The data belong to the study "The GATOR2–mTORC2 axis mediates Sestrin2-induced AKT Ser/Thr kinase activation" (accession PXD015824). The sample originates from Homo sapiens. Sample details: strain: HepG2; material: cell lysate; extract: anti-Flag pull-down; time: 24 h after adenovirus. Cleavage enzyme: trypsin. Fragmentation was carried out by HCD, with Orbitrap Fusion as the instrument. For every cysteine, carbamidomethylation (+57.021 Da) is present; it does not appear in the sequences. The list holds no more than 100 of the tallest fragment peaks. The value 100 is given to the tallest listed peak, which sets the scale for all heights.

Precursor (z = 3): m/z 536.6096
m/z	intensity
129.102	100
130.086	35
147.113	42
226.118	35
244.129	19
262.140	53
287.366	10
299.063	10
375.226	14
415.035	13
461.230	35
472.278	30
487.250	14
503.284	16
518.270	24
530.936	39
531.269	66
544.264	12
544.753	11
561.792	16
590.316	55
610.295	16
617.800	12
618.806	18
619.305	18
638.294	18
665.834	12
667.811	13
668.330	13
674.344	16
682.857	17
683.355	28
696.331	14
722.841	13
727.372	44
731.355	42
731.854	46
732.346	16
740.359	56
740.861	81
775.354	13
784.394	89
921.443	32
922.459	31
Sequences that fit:
#1 KDKDSIHGHSQLDK | high, 99%
Precursor mass error: +0.4 ppm; Share of listed intensity explained: 81%; Protein: OTU domain-containing protein 4 (OTUD4, Q01804); Residues: 513-526; Precursor neutral mass: 1606.807 Da; Residues whose order the peaks leave open: S5-I6
Ions assigned:
129.102,y1-H2O
784.394,y7
740.861,y13²⁺ M+1
531.269,prec-NH3³⁺ M+1
740.359,y13²⁺
590.316,y5
262.140,y2
731.854,y13-NH3²⁺
727.372,y6
731.355,b13²⁺
147.113,y1
530.936,prec-NH3³⁺
130.086,y1-NH3
461.230,y8²⁺
226.118,b2-H2O
921.443,y8
683.355,y12²⁺ M+1
244.129,b2
619.305,y11²⁺ M+1
618.806,y11²⁺
682.857,y12²⁺
610.295,y11-NH3²⁺
674.344,y12-NH3²⁺
503.284,y4
487.250,b4
375.226,y3
722.841,b13-NH3²⁺
544.264,b10-H2O²⁺
544.753,b10-NH3²⁺